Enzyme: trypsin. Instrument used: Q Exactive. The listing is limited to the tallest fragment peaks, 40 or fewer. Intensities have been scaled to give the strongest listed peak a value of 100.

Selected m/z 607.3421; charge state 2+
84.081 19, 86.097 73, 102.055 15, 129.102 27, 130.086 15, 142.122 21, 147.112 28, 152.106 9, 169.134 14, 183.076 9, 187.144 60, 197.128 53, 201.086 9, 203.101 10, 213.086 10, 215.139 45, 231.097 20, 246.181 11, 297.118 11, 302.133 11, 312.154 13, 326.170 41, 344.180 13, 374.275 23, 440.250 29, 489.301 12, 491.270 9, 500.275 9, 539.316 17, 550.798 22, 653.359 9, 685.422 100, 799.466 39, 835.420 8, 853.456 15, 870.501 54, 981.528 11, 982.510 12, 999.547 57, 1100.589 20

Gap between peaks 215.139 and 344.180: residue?
The difference is 129.041, which corresponds to glutamate (E), residue mass 129.043.

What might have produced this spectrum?
LTEANPVDKVK
Posterior probability: 0.99

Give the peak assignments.
84.081 [imm K-NH3], 86.097 [imm L/I], 102.055 [imm E], 129.102 [y1-H2O], 130.086 [y1-NH3], 147.112 [y1], 183.076 [int. EA-H2O], 187.144 [a2], 197.128 [b2-H2O], 201.086 [int. EA], 203.101 [int. TE-CO], 213.086 [int. TE-H2O], 215.139 [b2], 231.097 [int. TE], 246.181 [y2], 302.133 [int. TEA], 312.154 [int. PVD], 326.170 [b3-H2O], 344.180 [b3], 374.275 [y3], 440.250 [int. PVDK], 489.301 [y4], 491.270 [y9-H2O 2+], 500.275 [y9 2+], 539.316 [int. PVDKV], 550.798 [y10 2+], 685.422 [y6], 799.466 [y7], 870.501 [y8], 981.528 [y9-H2O], 982.510 [y9-NH3], 999.547 [y9], 1100.589 [y10]

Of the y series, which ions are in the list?
y1, y2, y3, y4, y6, y7, y8, y9 and y10.

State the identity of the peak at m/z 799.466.
Assignment for m/z 799.466: y7, i.e. the last 7 residues (NPVDKVK), charge 1+.

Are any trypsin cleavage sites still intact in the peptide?
1 skipped, after K9.

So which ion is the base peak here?
The ion y6 gives the peak at m/z 685.422; it corresponds to the last 6 residues (PVDKVK), charge 1+.